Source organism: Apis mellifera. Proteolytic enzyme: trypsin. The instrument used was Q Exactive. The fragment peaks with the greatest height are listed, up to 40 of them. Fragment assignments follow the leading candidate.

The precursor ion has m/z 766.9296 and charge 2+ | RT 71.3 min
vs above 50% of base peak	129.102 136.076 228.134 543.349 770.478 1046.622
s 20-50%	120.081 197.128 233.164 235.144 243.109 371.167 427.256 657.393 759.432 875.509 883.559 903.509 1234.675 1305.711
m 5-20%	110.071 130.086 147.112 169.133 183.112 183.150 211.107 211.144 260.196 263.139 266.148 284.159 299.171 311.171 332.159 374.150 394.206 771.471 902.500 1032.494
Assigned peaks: 147.112 (y1), 260.196 (y2), 543.349 (y5), 657.393 (y6), 770.478 (y7), 883.559 (y8), 1046.622 (y9), 1234.675 (y11), 1305.711 (y12), 228.134 (b2), 299.171 (b3), 129.102 (y1-H2O), 130.086 (y1-NH3), 211.107 (b2-NH3), 243.109 (internal NAG), 266.148 (internal PSV-H2O), 284.159 (internal PSV), 374.150 (internal NAGM), 136.076 (immonium Y)
Shortlist:
1. INAGMYILNPSVLK, high
Modifications: none
Monoisotopic mass: 1531.8432 Da
Neutral mass: 1531.845 Da
Order taken from the database: I1-N2, G4-M5, P10-V12